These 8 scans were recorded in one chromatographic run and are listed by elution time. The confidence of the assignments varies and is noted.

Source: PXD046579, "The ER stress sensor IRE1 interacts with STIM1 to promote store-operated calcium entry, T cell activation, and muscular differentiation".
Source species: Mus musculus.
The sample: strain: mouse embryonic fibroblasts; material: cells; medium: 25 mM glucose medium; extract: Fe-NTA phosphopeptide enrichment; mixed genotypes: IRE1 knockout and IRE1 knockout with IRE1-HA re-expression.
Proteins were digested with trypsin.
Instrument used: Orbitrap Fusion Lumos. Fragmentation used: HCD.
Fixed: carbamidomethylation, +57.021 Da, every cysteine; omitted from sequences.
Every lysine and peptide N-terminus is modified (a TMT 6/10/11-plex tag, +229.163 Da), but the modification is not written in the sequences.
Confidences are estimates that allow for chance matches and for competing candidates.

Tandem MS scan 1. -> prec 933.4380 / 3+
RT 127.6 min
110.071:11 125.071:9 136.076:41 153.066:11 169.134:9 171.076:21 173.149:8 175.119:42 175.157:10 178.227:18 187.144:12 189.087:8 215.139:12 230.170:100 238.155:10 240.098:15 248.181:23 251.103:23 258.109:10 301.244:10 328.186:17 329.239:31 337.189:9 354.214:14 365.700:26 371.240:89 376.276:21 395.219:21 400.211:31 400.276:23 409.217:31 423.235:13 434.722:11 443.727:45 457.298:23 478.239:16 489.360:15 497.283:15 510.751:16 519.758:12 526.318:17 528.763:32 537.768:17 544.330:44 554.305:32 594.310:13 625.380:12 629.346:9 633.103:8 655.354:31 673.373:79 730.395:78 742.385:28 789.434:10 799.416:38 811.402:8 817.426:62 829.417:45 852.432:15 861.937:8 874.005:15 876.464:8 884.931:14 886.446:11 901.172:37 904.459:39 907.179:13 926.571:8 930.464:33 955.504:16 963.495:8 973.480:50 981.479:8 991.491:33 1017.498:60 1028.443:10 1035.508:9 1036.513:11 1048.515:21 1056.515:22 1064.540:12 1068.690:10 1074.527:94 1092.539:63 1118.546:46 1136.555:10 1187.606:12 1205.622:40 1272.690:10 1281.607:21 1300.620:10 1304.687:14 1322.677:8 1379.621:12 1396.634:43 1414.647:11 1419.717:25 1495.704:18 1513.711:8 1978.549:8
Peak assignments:
| m/z | ion |
|---|---|
| 175.12 | y1 +R |
| 371.24 | y3 +PV |
| 1028.44 | y10 |
| 329.24 | b1 +V |
| 400.28 | b2 +A |
| 457.30 | b3 +G |
| 544.33 | b4 +S |
| 673.37 | b5 +E |
| 730.40 | b6 +G |
| 817.43 | b7 +S |
| 904.46 | b8 +S |
| 991.49 | b9 +S |
| 1092.54 | b10 +T |
| 1205.62 | b11 +L |
| 1304.69 | b12 +V |
| 1419.72 | b13 +D |
| 354.21 | y3-NH3 |
| 497.28 | y5-H3PO4 |
| 554.31 | y6-H3PO4 |
| 742.39 | y8-H3PO4 |
| 829.42 | y9-H3PO4 |
| 930.46 | y10-H3PO4 |
| 1017.50 | y11-H3PO4 |
| 1118.55 | y12-H3PO4 |
| 1281.61 | y13-H3PO4 |
| 1396.63 | y14-H3PO4 |
| 1495.70 | y15-H3PO4 |
| 526.32 | b4-H2O |
| 799.42 | b7-H2O |
| 886.45 | b8-H2O |
| 973.48 | b9-H2O |
| 1074.53 | b10-H2O |
| 1187.61 | b11-H2O |
| 301.24 | a1 |
| 789.43 | a7 |
| 876.46 | a8 |
| 963.50 | a9 |
| 1064.54 | a10 |
| 171.08 | int ST-H2O |
| 187.14 | int TL-CO |
| 189.09 | int ST |
| 215.14 | int TL |
| 328.19 | int LVD |
| 136.08 | imm(Y) |
| 230.17 | intact tag |
Rank 1: VAGSEGSSSTLVDYTSTSSTGGS[+79.9663]PVR (secure)

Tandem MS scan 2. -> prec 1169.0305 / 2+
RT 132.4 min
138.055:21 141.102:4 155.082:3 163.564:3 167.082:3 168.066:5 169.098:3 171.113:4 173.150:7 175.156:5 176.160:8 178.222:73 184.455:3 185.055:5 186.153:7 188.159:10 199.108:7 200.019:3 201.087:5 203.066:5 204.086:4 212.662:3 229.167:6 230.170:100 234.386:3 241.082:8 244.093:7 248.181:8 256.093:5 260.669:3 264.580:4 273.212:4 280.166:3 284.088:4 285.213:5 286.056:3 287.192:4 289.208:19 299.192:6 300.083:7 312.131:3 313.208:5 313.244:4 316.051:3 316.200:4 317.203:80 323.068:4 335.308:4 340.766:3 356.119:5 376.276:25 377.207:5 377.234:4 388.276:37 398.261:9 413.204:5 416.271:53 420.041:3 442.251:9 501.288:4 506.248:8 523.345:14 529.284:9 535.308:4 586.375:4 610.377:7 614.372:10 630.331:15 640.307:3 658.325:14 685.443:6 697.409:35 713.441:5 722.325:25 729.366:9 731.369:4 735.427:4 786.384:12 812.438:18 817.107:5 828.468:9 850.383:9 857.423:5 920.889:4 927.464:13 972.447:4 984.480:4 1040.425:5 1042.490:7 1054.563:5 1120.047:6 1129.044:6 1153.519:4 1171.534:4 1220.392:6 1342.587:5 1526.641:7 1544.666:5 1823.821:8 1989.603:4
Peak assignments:
| m/z | ion |
|---|---|
| 376.28 | y1 +K |
| 523.35 | y2 +F |
| 610.38 | y3 +S |
| 697.41 | y4 +S |
| 812.44 | y5 +D |
| 927.46 | y6 +D |
| 1042.49 | y7 +D |
| 1171.53 | y8 +E |
| 1342.59 | y10 +GN |
| 317.20 | b1 +S |
| 416.27 | b2 +V |
| 614.37 | b4 +PT |
| 713.44 | b5 +V |
| 828.47 | b6 +D |
| 1153.52 | y8-H2O |
| 1526.64 | y12-H3PO4 |
| 1823.82 | y15-H3PO4 |
| 398.26 | b2-H2O |
| 289.21 | a1 |
| 388.28 | a2 |
| 586.38 | a4 |
| 685.44 | a5 |
| 1120.05 | precursor-H3PO4(2+) |
| 413.20 | int PTVD |
| 230.17 | intact tag |
Rank 1: SVPTVDS[+79.9663]GNEDDDSSFK (secure)

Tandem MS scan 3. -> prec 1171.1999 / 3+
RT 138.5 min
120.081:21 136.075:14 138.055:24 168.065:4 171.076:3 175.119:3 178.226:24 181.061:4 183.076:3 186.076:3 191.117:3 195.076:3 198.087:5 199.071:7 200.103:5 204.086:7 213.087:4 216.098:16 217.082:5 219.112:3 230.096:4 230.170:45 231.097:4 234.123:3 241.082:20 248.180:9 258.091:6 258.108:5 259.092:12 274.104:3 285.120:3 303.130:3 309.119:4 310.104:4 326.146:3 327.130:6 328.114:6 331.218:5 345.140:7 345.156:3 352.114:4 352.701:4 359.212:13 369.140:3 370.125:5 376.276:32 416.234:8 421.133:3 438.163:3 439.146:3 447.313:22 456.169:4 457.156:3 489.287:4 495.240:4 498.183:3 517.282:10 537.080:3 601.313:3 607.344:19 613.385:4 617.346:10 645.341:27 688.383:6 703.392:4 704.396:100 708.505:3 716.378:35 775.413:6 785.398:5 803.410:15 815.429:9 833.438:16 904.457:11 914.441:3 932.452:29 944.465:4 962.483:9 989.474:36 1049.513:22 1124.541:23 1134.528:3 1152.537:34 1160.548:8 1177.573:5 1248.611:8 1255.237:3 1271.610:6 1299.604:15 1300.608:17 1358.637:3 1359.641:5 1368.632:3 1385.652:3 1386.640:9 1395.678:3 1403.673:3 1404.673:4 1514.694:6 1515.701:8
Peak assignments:
| m/z | ion |
|---|---|
| 376.28 | y1 +K |
| 447.31 | y2 +A |
| 607.34 | y3 +C |
| 704.40 | y4 +P |
| 352.70 | y4(2+) |
| 833.44 | y5 +E |
| 962.48 | y6 +E |
| 1049.51 | y7 +S |
| 1177.57 | y8 +Q |
| 1248.61 | y9 +A |
| 1395.68 | y10 +F |
| 359.21 | b1 +E |
| 416.23 | b2 +G |
| 517.28 | b3 +T |
| 645.34 | b4 +Q |
| 716.38 | b5 +A |
| 803.41 | b6 +S |
| 932.45 | b7 +E |
| 989.47 | b8 +G |
| 1152.54 | b9 +Y |
| 1299.60 | b10 +F |
| 1386.64 | b11 +S |
| 1514.69 | b12 +Q |
| 815.43 | y5-H2O |
| 944.47 | y6-H2O |
| 1160.55 | y8-NH3 |
| 785.40 | b6-H2O |
| 914.44 | b7-H2O |
| 1134.53 | b9-H2O |
| 1368.63 | b11-H2O |
| 331.22 | a1 |
| 489.29 | a3 |
| 617.35 | a4 |
| 688.38 | a5 |
| 775.41 | a6 |
| 904.46 | a7 |
| 1124.54 | a9 |
| 1271.61 | a10 |
| 1358.64 | a11 |
| 191.12 | int FA-CO |
| 198.09 | int SQ-H2O |
| 199.07 | int SE-H2O |
| 200.10 | int QA |
| 216.10 | int SQ |
| 217.08 | int SE |
| 219.11 | int FA |
| 230.10 | int PC-CO |
| 231.10 | int EE-CO |
| 241.08 | int EE-H2O |
| 258.09 | int PC |
| 258.11 | int QE |
| 259.09 | int EE |
| 274.10 | int SEG |
| 285.12 | int SQS-H2O |
| 303.13 | int SQS |
| 327.13 | int SQE-H2O |
| 345.14 | int SQE |
| 120.08 | imm(F) |
| 136.08 | imm(Y) |
| 230.17 | intact tag |
| 1300.61 | b10 isotope |
| 1515.70 | b12 isotope |
Rank 1: EGTQASEGYFSQSQEEEFAQSEEPCAK (secure)

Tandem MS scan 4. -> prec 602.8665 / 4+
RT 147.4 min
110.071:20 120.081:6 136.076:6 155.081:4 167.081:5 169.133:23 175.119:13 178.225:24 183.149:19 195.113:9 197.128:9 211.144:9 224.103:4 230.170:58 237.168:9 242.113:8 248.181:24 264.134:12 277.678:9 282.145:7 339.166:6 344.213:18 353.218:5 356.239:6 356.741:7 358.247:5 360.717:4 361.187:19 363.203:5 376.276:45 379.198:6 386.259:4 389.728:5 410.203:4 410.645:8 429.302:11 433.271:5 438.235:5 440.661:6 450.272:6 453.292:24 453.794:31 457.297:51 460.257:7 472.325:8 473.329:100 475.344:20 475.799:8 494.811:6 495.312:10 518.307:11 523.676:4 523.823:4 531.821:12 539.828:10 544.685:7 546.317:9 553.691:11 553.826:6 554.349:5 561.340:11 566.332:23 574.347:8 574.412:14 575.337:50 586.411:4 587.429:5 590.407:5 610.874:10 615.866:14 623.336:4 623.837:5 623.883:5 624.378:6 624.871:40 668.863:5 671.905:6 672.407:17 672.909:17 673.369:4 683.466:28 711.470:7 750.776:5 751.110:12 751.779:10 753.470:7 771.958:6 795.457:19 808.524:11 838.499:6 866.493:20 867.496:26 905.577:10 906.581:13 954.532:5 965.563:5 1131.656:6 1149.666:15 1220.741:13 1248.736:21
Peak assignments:
| m/z | ion |
|---|---|
| 376.28 | y1 +K |
| 473.33 | y2 +P |
| 237.17 | y2(2+) |
| 586.41 | y3 +L |
| 683.47 | y4 +P |
| 587.43 | b1 +K |
| 358.25 | b3(2+) +AG |
| 531.82 | b6(2+) +PYS |
| 1149.67 | b7 +S |
| 575.34 | b7(2+) |
| 1248.74 | b8 +V |
| 624.87 | b8(2+) |
| 523.82 | y8-NH3(2+) |
| 1131.66 | b7-H2O |
| 566.33 | b7-H2O(2+) |
| 615.87 | b8-H2O(2+) |
| 1220.74 | a8 |
| 264.13 | int PPS-H2O |
| 282.15 | int PPS |
| 379.20 | int PPPS |
| 136.08 | imm(Y) |
| 230.17 | intact tag |
Rank 1: KAGPYSSVPPPSVPLPK (secure)

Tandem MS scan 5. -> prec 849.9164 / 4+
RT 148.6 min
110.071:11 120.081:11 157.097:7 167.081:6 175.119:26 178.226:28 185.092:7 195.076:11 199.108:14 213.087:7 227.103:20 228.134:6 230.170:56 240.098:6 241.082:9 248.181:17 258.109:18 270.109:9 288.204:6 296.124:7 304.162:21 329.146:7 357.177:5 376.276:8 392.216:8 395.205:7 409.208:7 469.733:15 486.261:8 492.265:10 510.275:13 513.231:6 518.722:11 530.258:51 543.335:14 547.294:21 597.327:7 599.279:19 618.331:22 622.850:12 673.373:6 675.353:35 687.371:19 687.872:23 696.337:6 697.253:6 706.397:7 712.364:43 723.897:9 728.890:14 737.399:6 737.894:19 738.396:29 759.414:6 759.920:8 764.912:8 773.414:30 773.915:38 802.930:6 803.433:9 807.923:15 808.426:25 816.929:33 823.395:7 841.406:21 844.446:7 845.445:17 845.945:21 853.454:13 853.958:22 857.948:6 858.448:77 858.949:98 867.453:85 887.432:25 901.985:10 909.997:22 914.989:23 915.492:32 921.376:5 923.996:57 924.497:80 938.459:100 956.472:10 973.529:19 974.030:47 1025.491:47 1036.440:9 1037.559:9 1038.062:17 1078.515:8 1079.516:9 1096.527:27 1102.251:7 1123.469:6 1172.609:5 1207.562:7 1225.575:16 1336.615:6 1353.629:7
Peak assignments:
| m/z | ion |
|---|---|
| 175.12 | y1 +R |
| 304.16 | y2 +E |
| 530.26 | y4 +PE |
| 697.25 | y5 +S[+79.9663] |
| 1036.44 | y8 +PEL |
| 518.72 | y8(2+) |
| 1123.47 | y9 +S |
| 547.29 | b3 +TSE |
| 618.33 | b4 +A |
| 675.35 | b5 +G |
| 887.43 | b7 +PD |
| 622.85 | b8(2+) +K |
| 687.37 | b9(2+) +E |
| 737.89 | b10(2+) +T |
| 773.41 | b11(2+) +A |
| 816.93 | b12(2+) +S |
| 867.45 | b13(2+) +T |
| 924.00 | b14(2+) +L |
| 973.53 | b15(2+) +V |
| 1037.56 | b16(2+) +Q |
| 513.23 | y4-NH3 |
| 599.28 | y5-H3PO4 |
| 712.36 | y6-H3PO4 |
| 841.41 | y7-H3PO4 |
| 921.38 | y7-H2O |
| 938.46 | y8-H3PO4 |
| 469.73 | y8-H3PO4(2+) |
| 1025.49 | y9-H3PO4 |
| 1096.53 | y10-H3PO4 |
| 1225.58 | y11-H3PO4 |
| 1353.63 | y12-H3PO4 |
| 728.89 | b10-H2O(2+) |
| 807.92 | b12-H2O(2+) |
| 858.45 | b13-H2O(2+) |
| 914.99 | b14-H2O(2+) |
| 1172.61 | b19-NH3(2+) |
| 157.10 | int SP-CO |
| 167.08 | int SP-H2O |
| 185.09 | int SP |
| 199.11 | int PE-CO |
| 213.09 | int PD |
| 227.10 | int PE |
| 228.13 | int VQ |
| 240.10 | int QE-H2O |
| 258.11 | int QE |
| 270.11 | int GPD |
| 329.15 | int QEA |
| 357.18 | int VQE |
| 230.17 | intact tag |
| 687.87 | b9(2+) isotope |
| 738.40 | b10(2+) isotope |
| 773.92 | b11(2+) isotope |
| 808.43 | b12-H2O(2+) isotope |
| 858.95 | b13-H2O(2+) isotope |
| 915.49 | b14-H2O(2+) isotope |
| 924.50 | b14(2+) isotope |
| 1038.06 | b16(2+) isotope |
Rank 1: TSEAGPDKETASTLVQEASPELS[+79.9663]PEER (secure)

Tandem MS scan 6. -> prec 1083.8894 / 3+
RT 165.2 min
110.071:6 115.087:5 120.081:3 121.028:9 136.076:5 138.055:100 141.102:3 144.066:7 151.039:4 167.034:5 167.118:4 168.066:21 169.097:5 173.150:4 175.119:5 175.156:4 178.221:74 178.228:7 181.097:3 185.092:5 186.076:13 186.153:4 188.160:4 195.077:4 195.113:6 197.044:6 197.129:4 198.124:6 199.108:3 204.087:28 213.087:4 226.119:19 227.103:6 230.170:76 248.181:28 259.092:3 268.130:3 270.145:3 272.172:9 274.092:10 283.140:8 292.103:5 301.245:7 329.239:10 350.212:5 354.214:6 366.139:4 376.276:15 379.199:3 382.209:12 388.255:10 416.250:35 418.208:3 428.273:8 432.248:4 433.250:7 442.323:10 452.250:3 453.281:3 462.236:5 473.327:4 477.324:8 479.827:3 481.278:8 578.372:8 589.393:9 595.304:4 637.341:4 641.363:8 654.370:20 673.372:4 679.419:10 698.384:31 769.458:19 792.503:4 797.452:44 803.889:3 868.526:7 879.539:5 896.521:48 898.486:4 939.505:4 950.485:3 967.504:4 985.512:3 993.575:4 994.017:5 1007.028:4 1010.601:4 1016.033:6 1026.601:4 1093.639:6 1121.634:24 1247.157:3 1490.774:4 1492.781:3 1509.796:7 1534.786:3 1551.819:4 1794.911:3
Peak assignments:
| m/z | ion |
|---|---|
| 175.12 | y1 +R |
| 272.17 | y2 +P |
| 428.27 | y3 +R |
| 654.37 | y5 +PE |
| 416.25 | b1 +W |
| 641.36 | b3 +PQ |
| 698.38 | b4 +G |
| 797.45 | b5 +V |
| 896.52 | b6 +V |
| 993.58 | b7 +P |
| 1121.63 | b8 +Q |
| 637.34 | y5-NH3 |
| 939.51 | y8-H3PO4 |
| 1551.82 | y14-H3PO4 |
| 967.50 | y18-H3PO4(2+) |
| 1016.03 | y19-H3PO4(2+) |
| 388.26 | a1 |
| 769.46 | a5 |
| 868.53 | a6 |
| 1093.64 | a8 |
| 270.15 | int TPA |
| 283.14 | int PQG |
| 379.20 | int PPPS |
| 382.21 | int PQGV |
| 481.28 | int PQGVV |
| 230.17 | intact tag |
Rank 1: WPQGVVPQPPPSTPATTEITTT[+79.9663]PERPR (favoured); alternatively WPQGVVPQPPPSTPATTEITT[+79.9663]TPERPR (outside chance); alternatively WPQGVVPQPPPSTPATTEIT[+79.9663]TTPERPR (outside chance)

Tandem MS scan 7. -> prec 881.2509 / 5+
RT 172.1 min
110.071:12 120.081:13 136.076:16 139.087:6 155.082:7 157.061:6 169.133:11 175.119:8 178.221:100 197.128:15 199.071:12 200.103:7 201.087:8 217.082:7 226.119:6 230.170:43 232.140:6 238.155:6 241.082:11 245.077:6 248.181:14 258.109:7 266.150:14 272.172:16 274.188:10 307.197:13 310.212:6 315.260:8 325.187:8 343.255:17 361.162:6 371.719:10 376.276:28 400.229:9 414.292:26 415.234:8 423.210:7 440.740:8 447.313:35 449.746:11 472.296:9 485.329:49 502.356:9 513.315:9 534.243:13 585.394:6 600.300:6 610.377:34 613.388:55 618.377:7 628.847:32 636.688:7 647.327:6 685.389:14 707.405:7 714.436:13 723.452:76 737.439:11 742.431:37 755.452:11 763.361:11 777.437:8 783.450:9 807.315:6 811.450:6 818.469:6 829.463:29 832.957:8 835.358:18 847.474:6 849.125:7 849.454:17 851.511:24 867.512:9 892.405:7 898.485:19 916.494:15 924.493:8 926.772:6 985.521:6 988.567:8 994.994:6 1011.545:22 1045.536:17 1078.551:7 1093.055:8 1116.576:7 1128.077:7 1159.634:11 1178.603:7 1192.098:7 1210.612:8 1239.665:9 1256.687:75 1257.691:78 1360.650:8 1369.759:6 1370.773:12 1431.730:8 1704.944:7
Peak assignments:
| m/z | ion |
|---|---|
| 175.12 | y1 +R |
| 272.17 | y2 +P |
| 400.23 | y3 +Q |
| 513.32 | y4 +L |
| 723.45 | y6 +PL |
| 851.51 | y7 +Q |
| 988.57 | y8 +H |
| 1159.63 | y10 +NG |
| 1256.69 | y11 +P |
| 628.85 | y11(2+) |
| 1369.76 | y12 +L |
| 685.39 | y12(2+) |
| 783.45 | y14(2+) +PV |
| 343.26 | b1 +L |
| 414.29 | b2 +A |
| 485.33 | b3 +A |
| 613.39 | b4 +Q |
| 742.43 | b5 +E |
| 829.46 | b6 +S |
| 916.49 | b7 +S |
| 1045.54 | b8 +E |
| 1116.58 | b9 +A |
| 1360.65 | b11 +ED |
| 1128.08 | b20(2+) |
| 1192.10 | b21(2+) +Q |
| 1239.67 | y11-NH3 |
| 811.45 | b6-H2O |
| 898.49 | b7-H2O |
| 315.26 | a1 |
| 585.39 | a4 |
| 714.44 | a5 |
| 155.08 | int GP |
| 169.13 | int PV-CO |
| 197.13 | int PV |
| 199.07 | int ES-H2O |
| 200.10 | int AQ |
| 201.09 | int EA |
| 217.08 | int ES |
| 226.12 | int QP |
| 245.08 | int ED |
| 258.11 | int QE |
| 310.21 | int PVL |
| 325.19 | int LPN |
| 534.24 | int PNGHQ |
| 110.07 | imm(H) |
| 230.17 | intact tag |
| 1257.69 | y11 isotope |
Rank 1: LAAQESSEAEDVTVDRGPVAQLSSS[+79.9663]PVLPNGHQPLLQPR (uncertain); alternatively LAAQESSEAEDVTVDRGPVAQLSS[+79.9663]SPVLPNGHQPLLQPR (outside chance); alternatively LAAQESSEAEDVTVDRGPVAQLS[+79.9663]SSPVLPNGHQPLLQPR (outside chance)

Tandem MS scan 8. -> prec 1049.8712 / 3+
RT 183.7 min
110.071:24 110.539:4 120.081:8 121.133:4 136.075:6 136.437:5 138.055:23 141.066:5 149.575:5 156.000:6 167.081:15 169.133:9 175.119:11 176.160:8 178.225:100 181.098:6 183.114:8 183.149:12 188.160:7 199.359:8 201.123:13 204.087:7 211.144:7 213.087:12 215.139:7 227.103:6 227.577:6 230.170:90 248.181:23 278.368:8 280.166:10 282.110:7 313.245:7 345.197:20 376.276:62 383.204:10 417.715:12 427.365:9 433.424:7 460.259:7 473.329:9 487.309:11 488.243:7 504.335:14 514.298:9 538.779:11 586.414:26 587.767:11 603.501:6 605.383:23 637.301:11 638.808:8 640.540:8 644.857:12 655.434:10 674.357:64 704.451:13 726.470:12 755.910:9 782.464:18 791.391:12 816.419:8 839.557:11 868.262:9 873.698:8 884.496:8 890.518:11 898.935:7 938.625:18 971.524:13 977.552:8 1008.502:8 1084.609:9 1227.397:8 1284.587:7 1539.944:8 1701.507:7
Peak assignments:
| m/z | ion |
|---|---|
| 376.28 | y1 +K |
| 586.41 | y3 +PL |
| 345.20 | b1 +D |
| 674.36 | b4 +ITD |
| 884.50 | b6 +PL |
| 971.52 | b7 +S |
| 1084.61 | b8 +L |
| 655.43 | y4-H3PO4 |
| 726.47 | y5-H3PO4 |
| 839.56 | y6-H3PO4 |
| 938.63 | y7-H3PO4 |
| 110.07 | imm(H) |
| 230.17 | intact tag |
Rank 1: DITDPLSLNTCTDEAHVVLAS[+79.9663]PLK (probable)